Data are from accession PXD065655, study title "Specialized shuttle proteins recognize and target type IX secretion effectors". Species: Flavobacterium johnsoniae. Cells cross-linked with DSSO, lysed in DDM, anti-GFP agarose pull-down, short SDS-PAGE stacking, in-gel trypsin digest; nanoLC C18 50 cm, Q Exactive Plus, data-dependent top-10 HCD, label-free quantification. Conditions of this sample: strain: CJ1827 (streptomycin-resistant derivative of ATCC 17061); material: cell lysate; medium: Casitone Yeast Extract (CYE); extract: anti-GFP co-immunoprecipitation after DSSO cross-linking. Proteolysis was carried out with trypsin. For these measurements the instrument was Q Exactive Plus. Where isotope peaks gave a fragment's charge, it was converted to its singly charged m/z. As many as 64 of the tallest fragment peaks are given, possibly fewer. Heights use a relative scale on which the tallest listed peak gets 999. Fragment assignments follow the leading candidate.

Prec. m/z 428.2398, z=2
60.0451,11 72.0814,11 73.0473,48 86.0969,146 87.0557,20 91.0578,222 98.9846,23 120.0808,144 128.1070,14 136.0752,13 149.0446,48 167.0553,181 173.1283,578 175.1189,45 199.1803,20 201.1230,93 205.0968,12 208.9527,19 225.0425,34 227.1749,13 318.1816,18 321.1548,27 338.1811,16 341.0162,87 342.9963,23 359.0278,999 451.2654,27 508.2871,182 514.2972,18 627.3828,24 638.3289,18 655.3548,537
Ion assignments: 60.0451 = a(1); 86.0969 = immonium L/I; 120.0808 = immonium F; 136.0752 = immonium Y; 173.1283 = a(2); 175.1189 = y(1); 201.1230 = b(2); 205.0968 = internal-FG; 318.1816 = internal-IFG; 321.1548 = y(2)-NH3; 338.1811 = y(2); 451.2654 = y(3); 508.2871 = y(4); 638.3289 = y(5)-NH3; 655.3548 = y(5)
Candidate sequences:
1. SIFGLYR 99%
Calculated monoisotopic mass: 854.4650 Da
Error: +0.0 ppm
Cleavages seen: 5 of 6
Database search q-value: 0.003
Protein: Type IX secretion system membrane protein, PorP/SprF family (SAMN05444388_1028, A0A1M5IBR8)
Protein's organism: Flavobacterium johnsoniae
Precursor neutral mass: 854.465 Da
Order not shown by the fragments: S1-I2